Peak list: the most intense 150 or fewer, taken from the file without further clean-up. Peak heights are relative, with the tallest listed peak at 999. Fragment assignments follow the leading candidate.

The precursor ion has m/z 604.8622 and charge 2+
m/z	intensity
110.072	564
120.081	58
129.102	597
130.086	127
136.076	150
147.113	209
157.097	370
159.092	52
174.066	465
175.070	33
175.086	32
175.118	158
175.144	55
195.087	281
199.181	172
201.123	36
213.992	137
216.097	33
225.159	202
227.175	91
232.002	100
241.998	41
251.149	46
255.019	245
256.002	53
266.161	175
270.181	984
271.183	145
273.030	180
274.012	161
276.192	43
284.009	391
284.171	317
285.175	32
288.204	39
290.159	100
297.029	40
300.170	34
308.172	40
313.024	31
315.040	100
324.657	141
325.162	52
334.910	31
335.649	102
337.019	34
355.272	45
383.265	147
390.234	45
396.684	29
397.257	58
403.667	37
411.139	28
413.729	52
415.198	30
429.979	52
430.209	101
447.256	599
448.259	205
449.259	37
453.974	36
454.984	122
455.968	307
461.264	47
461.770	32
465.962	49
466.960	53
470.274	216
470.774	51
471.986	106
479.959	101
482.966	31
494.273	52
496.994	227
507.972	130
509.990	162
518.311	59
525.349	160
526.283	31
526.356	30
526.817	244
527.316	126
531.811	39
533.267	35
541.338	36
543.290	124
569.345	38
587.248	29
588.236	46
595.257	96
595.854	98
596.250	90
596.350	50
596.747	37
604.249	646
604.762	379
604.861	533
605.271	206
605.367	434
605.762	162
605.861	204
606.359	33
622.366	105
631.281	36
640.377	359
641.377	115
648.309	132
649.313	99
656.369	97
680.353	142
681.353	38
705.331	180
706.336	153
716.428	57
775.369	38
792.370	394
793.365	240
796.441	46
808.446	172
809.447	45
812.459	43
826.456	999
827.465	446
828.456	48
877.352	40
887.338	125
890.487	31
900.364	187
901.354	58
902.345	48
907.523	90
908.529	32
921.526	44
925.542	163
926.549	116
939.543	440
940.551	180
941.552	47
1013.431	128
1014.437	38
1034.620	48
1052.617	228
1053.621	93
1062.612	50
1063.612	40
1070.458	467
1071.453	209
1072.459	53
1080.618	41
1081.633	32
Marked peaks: immonium H = 110.072; a2 = 129.102; y1-NH3 = 130.086; y1 = 147.113; b2 = 157.097; immonium W = 159.092; int. LL-CO = 199.181; int. LL = 227.175; int. IH = 251.149; y2-H2O = 266.161; b3 = 270.181; b3 isotope = 271.183; y2 = 284.171; y2 isotope = 285.175; int. LW = 300.170; a4 = 355.272; b4 = 383.265; y3 = 397.257; y6²⁺ = 413.729; int. LWD = 415.198; int. WDK = 430.209; y7-H2O²⁺ = 461.264; y7-H2O²⁺ isotope = 461.770; y7²⁺ = 470.274; y7²⁺ isotope = 470.774; int. DKIH = 494.273; y4 = 525.349; y4 isotope = 526.356; y8²⁺ = 526.817; y8²⁺ isotope = 527.316; b9²⁺ = 531.811; int. LWDK = 543.290; b5 = 569.345; precursor-H2O²⁺ = 595.854; precursor²⁺ = 604.861; precursor²⁺ isotope = 605.367; y5-H2O = 622.366; y5 = 640.377; y5 isotope = 641.377; y6-H2O = 808.446; y6-H2O isotope = 809.447; b7 = 812.459; y6 = 826.456; y6 isotope = 827.465; y7-H2O = 921.526; b8 = 925.542; b8 isotope = 926.549; y7 = 939.543; y7 isotope = 940.551; y7 2nd isotope = 941.552; y8-H2O = 1034.620; y8 = 1052.617; y8 isotope = 1053.621; b9 = 1062.612; b9 isotope = 1063.612
Candidate: GVLLWDKIHK (prob. 99%)
PTMs: none | Calculated monoisotopic mass: 1207.7077 Da | Species: Homo sapiens

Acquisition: Sample: Homo sapiens. Cleaved with trypsin. Tandem mass spectra were obtained by HCD.